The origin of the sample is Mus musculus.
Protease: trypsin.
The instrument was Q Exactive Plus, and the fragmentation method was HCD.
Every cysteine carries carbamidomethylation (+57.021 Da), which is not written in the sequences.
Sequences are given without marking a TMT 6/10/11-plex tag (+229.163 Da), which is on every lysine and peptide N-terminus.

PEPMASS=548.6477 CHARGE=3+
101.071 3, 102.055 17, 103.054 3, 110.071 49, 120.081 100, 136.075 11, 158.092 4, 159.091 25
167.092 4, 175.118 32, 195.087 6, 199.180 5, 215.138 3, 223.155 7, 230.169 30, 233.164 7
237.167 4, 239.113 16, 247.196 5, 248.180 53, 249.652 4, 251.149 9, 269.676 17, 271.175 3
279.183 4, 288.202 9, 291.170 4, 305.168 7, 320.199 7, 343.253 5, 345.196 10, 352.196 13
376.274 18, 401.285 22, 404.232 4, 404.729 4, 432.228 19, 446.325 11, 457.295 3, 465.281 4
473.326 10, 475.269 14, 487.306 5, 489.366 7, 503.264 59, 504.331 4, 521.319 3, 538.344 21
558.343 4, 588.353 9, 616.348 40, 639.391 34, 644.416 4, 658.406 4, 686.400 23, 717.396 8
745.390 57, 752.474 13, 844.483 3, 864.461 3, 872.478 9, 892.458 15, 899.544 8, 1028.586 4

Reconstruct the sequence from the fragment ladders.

A precursor at m/z 548.6477 with charge 3+ means a neutral mass of 1642.921 Da.

From a start of water plus a proton (19.018), the y ions read from the C-terminal end:
y1 175.118: +156.100 = R
y2 288.202: +113.084 = L/I
y3 401.285: +113.083 = L/I
y4 538.344: +137.059 = H
y5 639.391: +101.047 = T
y6 752.474: +113.083 = L/I
y7 899.544: +147.070 = F
y8 1028.586: +129.042 = E
Final y -> MH+: 615.34 = a gap (residues unknown)

Start at 1.007 (a proton) and follow the b series from the N-terminus:
b1 345.196: +344.189 = D with the terminal +229.16
b2 432.228: +87.032 = S
b3 503.264: +71.036 = A
b4 616.348: +113.084 = L/I
b5 745.390: +129.042 = E
b6 892.458: +147.068 = F

With a calculated mass of 1642.925 Da, DSALEFLTHLIR is the matched peptide. The ladders do not distinguish L from I.

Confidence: 0.99
Peak labels:
102.055  E immonium
110.071  H immonium
120.081  F immonium
158.092  y1-NH3+
175.118  y1+
215.138  internal-LT
223.155  internal-HL-CO
230.169  intact tag
239.113  internal-TH
251.149  internal-HL
269.676  y4++
271.175  y2-NH3+
288.202  y2+
320.199  y5++
345.196  b1+
352.196  internal-LTH
401.285  y3+
404.232  a2+
432.228  b2+
465.281  internal-LTHL
475.269  a3+
503.264  b3+
521.319  y4-NH3+
538.344  y4+
588.353  a4+
616.348  b4+
639.391  y5+
717.396  a5+
745.390  b5+
752.474  y6+
864.461  a6+
892.458  b6+
899.544  y7+
1028.586  y8+